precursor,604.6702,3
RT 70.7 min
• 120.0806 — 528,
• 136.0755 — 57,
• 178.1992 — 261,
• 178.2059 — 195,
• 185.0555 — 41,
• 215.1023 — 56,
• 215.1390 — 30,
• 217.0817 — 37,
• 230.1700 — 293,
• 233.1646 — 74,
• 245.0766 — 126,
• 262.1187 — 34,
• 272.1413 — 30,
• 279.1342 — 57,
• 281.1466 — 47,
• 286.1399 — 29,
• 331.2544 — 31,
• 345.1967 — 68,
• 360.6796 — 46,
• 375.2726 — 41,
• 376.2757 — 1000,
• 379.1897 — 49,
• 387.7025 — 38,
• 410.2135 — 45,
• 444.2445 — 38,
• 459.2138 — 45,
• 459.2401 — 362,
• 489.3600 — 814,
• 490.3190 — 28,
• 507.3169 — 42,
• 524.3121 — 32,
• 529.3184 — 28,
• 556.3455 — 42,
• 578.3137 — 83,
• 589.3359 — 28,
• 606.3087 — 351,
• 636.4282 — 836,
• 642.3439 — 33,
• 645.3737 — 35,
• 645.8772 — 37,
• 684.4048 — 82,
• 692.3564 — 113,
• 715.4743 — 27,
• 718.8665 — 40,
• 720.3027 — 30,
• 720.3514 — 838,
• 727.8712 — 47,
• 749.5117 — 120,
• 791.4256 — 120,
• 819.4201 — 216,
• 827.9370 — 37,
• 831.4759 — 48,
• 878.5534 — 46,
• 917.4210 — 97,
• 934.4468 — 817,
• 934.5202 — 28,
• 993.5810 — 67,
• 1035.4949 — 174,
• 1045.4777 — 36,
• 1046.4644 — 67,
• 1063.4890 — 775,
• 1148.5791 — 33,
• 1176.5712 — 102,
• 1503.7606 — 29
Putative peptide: [TMT6plex]-DNFNVDEIFLK[TMT6plex], probability 99%
Chemical formula: C78[13C]8H132N16[15N]2O24; Precursor mass error: +0.9 ppm; Share of listed intensity explained: 82%; Backbone bonds with an ion: 10 of 10; Source protein: Ras-related protein Rab-12 (Rab12, P35283); Position in protein: 188-198; Taxon: Mus musculus; Observed mass: 1810.989 Da
Ions assigned:
• 120.0806 — 528 "immonium F",
• 136.0755 — 57 "?",
• 178.1992 — 261 "?",
• 178.2059 — 195 "?",
• 185.0555 — 41 "?",
• 215.1023 — 56 "VD internal",
• 215.1390 — 30 "?",
• 217.0817 — 37 "DE-CO internal",
• 230.1700 — 293 "tag ion",
• 233.1646 — 74 "?",
• 245.0766 — 126 "DE internal",
• 262.1187 — 34 "NF internal",
• 272.1413 — 30 "?",
• 279.1342 — 57 "?",
• 281.1466 — 47 "?",
• 286.1399 — 29 "?",
• 331.2544 — 31 "?",
• 345.1967 — 68 "b(1)+",
• 360.6796 — 46 "?",
• 375.2726 — 41 "?",
• 376.2757 — 1000 "y(1)+",
• 379.1897 — 49 "?",
• 387.7025 — 38 "?",
• 410.2135 — 45 "?",
• 444.2445 — 38 "?",
• 459.2138 — 45 "?",
• 459.2401 — 362 "b(2)+",
• 489.3600 — 814 "y(2)+",
• 490.3190 — 28 "?",
• 507.3169 — 42 "?",
• 524.3121 — 32 "?",
• 529.3184 — 28 "?",
• 556.3455 — 42 "?",
• 578.3137 — 83 "a(3)+",
• 589.3359 — 28 "?",
• 606.3087 — 351 "b(3)+",
• 636.4282 — 836 "y(3)+",
• 642.3439 — 33 "?",
• 645.3737 — 35 "?",
• 645.8772 — 37 "?",
• 684.4048 — 82 "?",
• 692.3564 — 113 "a(4)+",
• 715.4743 — 27 "?",
• 718.8665 — 40 "?",
• 720.3027 — 30 "?",
• 720.3514 — 838 "b(4)+",
• 727.8712 — 47 "?",
• 749.5117 — 120 "y(4)+",
• 791.4256 — 120 "a(5)+",
• 819.4201 — 216 "b(5)+",
• 827.9370 — 37 "?",
• 831.4759 — 48 "?",
• 878.5534 — 46 "y(5)+",
• 917.4210 — 97 "b(6)-NH3+",
• 934.4468 — 817 "b(6)+",
• 934.5202 — 28 "?",
• 993.5810 — 67 "y(6)+",
• 1035.4949 — 174 "a(7)+",
• 1045.4777 — 36 "b(7)-H2O+",
• 1046.4644 — 67 "b(7)-NH3+",
• 1063.4890 — 775 "b(7)+",
• 1148.5791 — 33 "a(8)+",
• 1176.5712 — 102 "b(8)+",
• 1503.7606 — 29 "?"

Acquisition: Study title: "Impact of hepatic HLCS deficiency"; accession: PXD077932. Source species: Mus musculus. Sample details: run type: fraction series; material: liver; genotype: Hlcs floxed; time: 24 h fasted; tmt mix: eGFP-injected control and iCre-injected Hlcs liver knockout; fraction: 5. The protein sample was treated with trypsin for digestion. The fragmentation method was HCD, and the measurements were made on Orbitrap Fusion Lumos.